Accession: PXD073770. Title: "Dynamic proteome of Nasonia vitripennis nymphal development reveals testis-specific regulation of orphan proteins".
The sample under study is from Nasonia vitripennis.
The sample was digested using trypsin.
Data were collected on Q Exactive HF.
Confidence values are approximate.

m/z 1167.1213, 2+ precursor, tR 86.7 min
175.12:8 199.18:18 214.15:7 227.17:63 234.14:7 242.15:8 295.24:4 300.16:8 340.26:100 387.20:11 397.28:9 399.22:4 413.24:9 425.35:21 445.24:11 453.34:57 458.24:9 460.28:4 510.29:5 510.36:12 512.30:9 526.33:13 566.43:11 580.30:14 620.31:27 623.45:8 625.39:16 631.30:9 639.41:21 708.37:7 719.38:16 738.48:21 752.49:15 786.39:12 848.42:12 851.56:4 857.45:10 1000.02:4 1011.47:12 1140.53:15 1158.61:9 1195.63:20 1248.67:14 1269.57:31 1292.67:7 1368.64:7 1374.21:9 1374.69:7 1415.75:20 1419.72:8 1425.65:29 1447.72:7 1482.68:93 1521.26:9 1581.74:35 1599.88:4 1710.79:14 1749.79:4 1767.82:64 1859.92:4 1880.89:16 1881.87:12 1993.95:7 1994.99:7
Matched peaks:
y4 460.28
y5 +C[Carbamidomethyl] 620.31
y6 +V 719.38
y7 +E 848.42
y8 +Y 1011.47
y9 +E 1140.53
y10 +E 1269.57
y11 +V 1368.64
y12 +G 1425.65
y13 +G 1482.68
y14 +V 1581.74
y15 +E 1710.79
y16 +G 1767.82
y17 +L 1880.89
y18 +L 1993.95
b2 +LI 227.17
b3 +I 340.26
b4 +L 453.34
b5 +L 566.43
b6 +G 623.45
b7 +E 752.49
b8 +V 851.56
y16-H2O 1749.79
a2 199.18
a4 425.35
p-NH3++ 1158.61
internal-LGE 300.16
internal-ILLG 397.28
internal-LGEV 399.22
internal-LLGE 413.24
Possible peptides:
1. LIILLGEVGGVEEYEVC[Carbamidomethyl]EALK | confident
PTMs: carbamidomethylation on C17
Precursor error: +1.9 ppm
Intensity explained: 67%
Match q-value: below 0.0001
From protein: ATP-citrate synthase (100119651, A0A7M7H182)
Location: 699-719
Taxon: Nasonia vitripennis
Order not fixed by the main ion series: E18-K21